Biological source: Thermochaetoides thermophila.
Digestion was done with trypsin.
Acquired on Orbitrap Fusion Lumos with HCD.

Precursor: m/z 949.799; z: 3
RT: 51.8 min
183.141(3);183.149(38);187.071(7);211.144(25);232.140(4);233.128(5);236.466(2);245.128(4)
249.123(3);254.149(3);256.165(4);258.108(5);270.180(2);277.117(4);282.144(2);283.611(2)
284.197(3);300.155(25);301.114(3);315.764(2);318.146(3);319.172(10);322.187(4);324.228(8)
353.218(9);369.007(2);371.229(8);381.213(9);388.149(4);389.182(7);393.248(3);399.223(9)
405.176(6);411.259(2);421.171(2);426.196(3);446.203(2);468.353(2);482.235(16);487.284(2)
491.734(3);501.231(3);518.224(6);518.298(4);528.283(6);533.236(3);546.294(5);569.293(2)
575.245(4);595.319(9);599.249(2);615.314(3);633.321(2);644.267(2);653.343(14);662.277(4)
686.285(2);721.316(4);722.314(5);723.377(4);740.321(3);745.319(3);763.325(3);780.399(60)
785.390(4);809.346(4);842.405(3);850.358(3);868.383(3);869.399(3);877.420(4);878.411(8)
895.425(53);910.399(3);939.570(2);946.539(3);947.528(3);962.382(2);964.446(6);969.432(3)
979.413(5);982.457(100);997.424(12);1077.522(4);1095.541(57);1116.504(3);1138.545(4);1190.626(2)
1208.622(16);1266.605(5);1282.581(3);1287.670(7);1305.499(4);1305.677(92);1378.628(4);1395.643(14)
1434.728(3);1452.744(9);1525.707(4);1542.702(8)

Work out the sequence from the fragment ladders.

The precursor at m/z 949.799, charge 3+, has a neutral mass of 2846.375 Da.

y ions in order from the C-terminus, measured from water plus a proton (19.018):
y2 232.140: +213.122 = possibly G + R, or N + V (order not shown)
y3 319.172: +87.032 = S
y4 482.235: +163.063 = Y
y5 595.319: +113.084 = L/I
y6 723.377: +128.058 = Q
y7 780.399: +57.022 = G
y8 895.425: +115.026 = a gap consistent with D
y9 982.457: +87.032 = S
y10 1095.541: +113.084 = L/I
y11 1208.622: +113.081 = L/I
y12 1305.677: +97.055 = P
y13 1452.744: +147.067 = F
Spacing between the final y ion and MH+: 1394.64 = residues left unassigned

b series, N-terminal end first, starting from the mass of a proton (1.007):
b? 187.071: +186.064 = possibly W, or A + D, or E + G (order not shown)
b? 300.155: +113.084 = L/I
b? 399.223: +99.068 = V
b? 546.294: +147.071 = F
b? 633.321: +87.027 = S
b? 1138.545: +505.224 = residues left unassigned
b? 1266.605: +128.060 = Q
b? 1395.643: +129.038 = E
b? 1542.702: +147.059 = F

Putting the steps together: <186.064>LVFS<505.224>QEFPLLS<115.026>GQLYS<213.122>. This is not a full sequence. I and L are not distinguished.

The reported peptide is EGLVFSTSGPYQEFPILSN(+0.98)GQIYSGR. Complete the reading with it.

186.064: EG, 186.064 by calculation
505.224: TSGPY, 505.217 by calculation
115.026: N(+0.98), 115.027 by calculation
213.122: GR, 213.123 by calculation
The whole peptide comes to 2846.376 Da, against 2846.375 measured.

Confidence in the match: 0.99
Fragment matches:
183.149: internal PI-28
187.071: b2
211.144: internal PI
232.140: y2
245.128: internal FP
249.123: internal EF-28
258.108: internal QE
270.180: internal GLV
277.117: internal EF
282.144: b3-18
300.155: b3
301.114: internal N(+0.98)GQ
318.146: internal GPY
319.172: y3
324.228: internal PIL
371.229: a4
381.213: b4-18
388.149: internal SN(+0.98)GQ
389.182: internal PYQ
399.223: b4
405.176: internal QEF
411.259: internal PILS
421.171: internal YQE
446.203: internal GPYQ
482.235: y4
491.734: y9^2
518.224: internal PYQE
518.298: a5
528.283: b5-18
546.294: b5
595.319: y5
615.314: b6-18
633.321: b6
653.343: y12^2
723.377: y6
780.399: y7
877.420: y8-18
895.425: y8
964.446: y9-18
982.457: y9
1077.522: y10-18
1095.541: y10
1138.545: b11
1208.622: y11
1266.605: b12
1287.670: y12-18
1305.677: y12
1395.643: b13
1434.728: y13-18
1452.744: y13
1542.702: b14